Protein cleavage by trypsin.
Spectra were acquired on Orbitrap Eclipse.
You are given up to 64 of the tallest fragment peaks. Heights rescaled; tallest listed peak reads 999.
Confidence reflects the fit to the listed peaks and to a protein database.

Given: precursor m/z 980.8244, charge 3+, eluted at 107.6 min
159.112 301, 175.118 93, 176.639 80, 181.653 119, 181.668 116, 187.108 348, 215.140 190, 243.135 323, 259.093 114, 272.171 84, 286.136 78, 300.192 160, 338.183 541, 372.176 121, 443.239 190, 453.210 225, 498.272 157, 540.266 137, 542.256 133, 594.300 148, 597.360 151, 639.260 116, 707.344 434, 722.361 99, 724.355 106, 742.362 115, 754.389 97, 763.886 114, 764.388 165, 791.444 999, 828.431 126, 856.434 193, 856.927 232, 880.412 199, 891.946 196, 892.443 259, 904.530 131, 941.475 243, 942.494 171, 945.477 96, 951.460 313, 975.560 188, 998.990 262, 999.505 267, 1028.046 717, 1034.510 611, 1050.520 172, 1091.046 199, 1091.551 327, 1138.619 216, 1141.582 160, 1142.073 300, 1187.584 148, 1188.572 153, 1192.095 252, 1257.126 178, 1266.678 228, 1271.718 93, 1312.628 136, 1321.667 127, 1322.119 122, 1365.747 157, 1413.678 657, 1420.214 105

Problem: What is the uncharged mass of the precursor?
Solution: From (m/z − 1.00728) × 3 we get 2939.451 Da.

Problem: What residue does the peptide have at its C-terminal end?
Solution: Arginine, symbol R.

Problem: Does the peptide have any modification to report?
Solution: No modification to report.

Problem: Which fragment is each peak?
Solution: 175.12 [y1] | 338.18 [y2] | 453.21 [y3] | 880.41 [y7] | 951.46 [y8] | 1050.52 [y9] | 1187.58 [y10] | 594.30 [y10 2+] | 1413.68 [y12] | 707.34 [y12 2+] | 763.89 [y13 2+] | 856.43 [y16 2+] | 891.95 [y17 2+] | 941.48 [y18 2+] | 998.99 [y19 2+] | 1034.51 [y20 2+] | 1091.05 [y21 2+] | 1141.58 [y22 2+] | 1192.10 [y23 2+] | 187.11 [b2] | 300.19 [b3] | 1312.63 [y25-NH3 2+] | 540.27 [b5-H2O] | 742.36 [b7-H2O] | 159.11 [a2] | 215.14 [internal-TL] | 259.09 [internal-EE] | 372.18 [internal-LEE] | 764.39 [y13 2+ isotope] | 892.44 [y17 2+ isotope] | 1091.55 [y21 2+ isotope]

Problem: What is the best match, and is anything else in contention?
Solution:
#1 SVLEETTLADVAGGALPEHVAQLADDYR	very strong
Probable second peptide in the scan: ELVLAAVQYALPPVPEPR (2+, m/z 981.56): 243.14 [b2] | 272.17 [y2] | 498.27 [y4] | 597.36 [b6] | 791.44 [y7] | 904.53 [y8] | 975.56 [y9] | 1266.68 [y11] | 1365.75 [y12]